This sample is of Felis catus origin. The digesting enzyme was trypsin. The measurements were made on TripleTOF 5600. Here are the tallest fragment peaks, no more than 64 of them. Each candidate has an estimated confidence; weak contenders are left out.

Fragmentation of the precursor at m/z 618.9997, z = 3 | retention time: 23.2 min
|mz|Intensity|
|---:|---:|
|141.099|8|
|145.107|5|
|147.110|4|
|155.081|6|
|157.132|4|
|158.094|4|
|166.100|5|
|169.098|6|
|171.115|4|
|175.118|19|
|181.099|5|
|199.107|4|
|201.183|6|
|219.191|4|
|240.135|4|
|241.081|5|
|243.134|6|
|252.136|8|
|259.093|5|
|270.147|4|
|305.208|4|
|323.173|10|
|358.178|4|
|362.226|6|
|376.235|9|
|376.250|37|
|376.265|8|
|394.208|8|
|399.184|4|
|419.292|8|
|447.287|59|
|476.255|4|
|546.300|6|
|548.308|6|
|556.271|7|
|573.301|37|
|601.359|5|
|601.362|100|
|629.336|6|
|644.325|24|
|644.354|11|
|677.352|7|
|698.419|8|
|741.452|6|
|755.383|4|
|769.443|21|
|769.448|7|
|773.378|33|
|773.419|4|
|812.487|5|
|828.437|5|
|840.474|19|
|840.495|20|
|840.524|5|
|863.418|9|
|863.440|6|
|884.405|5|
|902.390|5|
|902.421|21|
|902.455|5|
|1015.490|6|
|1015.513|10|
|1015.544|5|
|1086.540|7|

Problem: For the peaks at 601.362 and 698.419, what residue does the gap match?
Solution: Subtraction gives 97.057, which matches the residue mass of proline (P) (97.053).

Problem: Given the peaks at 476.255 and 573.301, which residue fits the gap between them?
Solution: Difference 97.046, in line with proline (P) (residue mass 97.053).

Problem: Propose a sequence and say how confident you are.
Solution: [+304.2054]-AAPGPAALEEAPTAER
Assignment confidence: very high
Other candidates: none

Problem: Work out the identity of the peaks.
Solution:
155.081	internal PG
158.094	y1-NH3
169.098	internal AP
175.118	y1
181.099	internal PT-H2O
199.107	internal PT
240.135	internal PAA
241.081	internal EE-H2O
243.134	internal LE
252.136	internal PGP
259.093	internal EE
270.147	internal APT
323.173	internal APGP
358.178	y3-NH3
376.250	b1
394.208	internal PGPAA
419.292	a2
447.287	b2
476.255	y4
556.271	y5-NH3
573.301	y5
601.362	b4
644.325	y6
698.419	b5
741.452	a6
755.383	y7-H2O
769.448	b6
773.378	y7
840.495	b7
884.405	y8-H2O
902.421	y8
1015.513	y9
1086.540	y10

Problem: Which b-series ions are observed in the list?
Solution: b1, b2, b4, b5, b6 and b7.

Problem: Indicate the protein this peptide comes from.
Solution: Unc-13 homolog A (UNC13A, A0ABI7YRG9), residues 424 to 439.

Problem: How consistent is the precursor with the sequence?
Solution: We calculate m/z 619.0003, so the error is -0.9 ppm.